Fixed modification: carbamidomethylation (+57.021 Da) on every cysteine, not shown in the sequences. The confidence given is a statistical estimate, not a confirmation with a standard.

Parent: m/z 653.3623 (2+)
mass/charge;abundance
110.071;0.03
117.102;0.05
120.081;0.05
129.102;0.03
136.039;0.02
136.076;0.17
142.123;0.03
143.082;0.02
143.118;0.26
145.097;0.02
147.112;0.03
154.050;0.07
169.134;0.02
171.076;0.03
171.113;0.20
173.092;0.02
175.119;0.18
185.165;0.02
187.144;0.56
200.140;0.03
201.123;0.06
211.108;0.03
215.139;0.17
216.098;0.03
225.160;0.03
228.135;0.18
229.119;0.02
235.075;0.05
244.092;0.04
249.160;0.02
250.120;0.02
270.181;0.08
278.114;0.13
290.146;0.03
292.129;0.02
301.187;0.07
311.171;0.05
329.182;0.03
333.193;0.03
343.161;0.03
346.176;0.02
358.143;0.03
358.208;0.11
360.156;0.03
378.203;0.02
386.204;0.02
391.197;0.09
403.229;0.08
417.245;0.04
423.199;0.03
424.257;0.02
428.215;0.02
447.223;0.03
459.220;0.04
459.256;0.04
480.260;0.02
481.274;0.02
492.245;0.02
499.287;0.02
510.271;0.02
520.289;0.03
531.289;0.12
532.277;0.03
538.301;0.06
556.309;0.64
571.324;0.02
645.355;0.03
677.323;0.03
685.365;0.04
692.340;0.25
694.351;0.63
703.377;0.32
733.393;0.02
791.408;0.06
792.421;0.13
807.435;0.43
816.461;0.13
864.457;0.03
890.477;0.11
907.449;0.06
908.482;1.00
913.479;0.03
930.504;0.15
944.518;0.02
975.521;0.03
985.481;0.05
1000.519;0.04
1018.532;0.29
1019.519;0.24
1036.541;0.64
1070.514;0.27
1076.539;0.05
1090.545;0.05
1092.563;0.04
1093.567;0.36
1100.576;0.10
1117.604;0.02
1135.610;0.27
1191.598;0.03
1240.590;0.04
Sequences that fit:
  GIVQTIYQLDR | confident, 99%
Modifications: none; Calculated mass: 1304.7089 Da; Share of listed intensity explained: 50%; Bond coverage: 9 of 10; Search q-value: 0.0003
Ions assigned: {"Y immonium": 136.076, "a(2)": 143.118, "b(2)": 171.113, "y(1)": 175.119, "int(VQ-CO)": 200.140, "int(LD-CO)": 201.123, "int(VQ)": 228.135, "int(LD)": 229.119, "b(3)": 270.181, "y(2)": 290.146, "int(YQ)": 292.129, "int(VQT-H2O)": 311.171, "int(VQT)": 329.182, "y(3)-NH3": 386.204, "y(3)": 403.229, "b(5)-H2O": 481.274, "b(5)": 499.287, "y(4)": 531.289, "y(5)-NH3": 677.323, "y(5)": 694.351, "y(6)": 807.435, "y(7)-H2O": 890.477, "y(7)": 908.482, "y(8)-H2O": 1018.532, "y(8)-NH3": 1019.519, "y(8)": 1036.541, "y(9)-H2O": 1117.604, "y(9)": 1135.610}
Probably mixed in: TIYNLFPTGPGK (2+), giving y(1) 147.112, b(2) 215.139, y(3) 301.187, y(4) 358.208, b(3) 378.203, y(5) 459.256, b(4) 492.245, y(6) 556.309, y(7) 703.377, y(8) 816.461, y(9) 930.504, y(10) 1093.567

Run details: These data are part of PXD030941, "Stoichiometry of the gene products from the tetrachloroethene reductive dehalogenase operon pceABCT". Proteins were digested with trypsin. Acquisition was done on Orbitrap Exploris 480.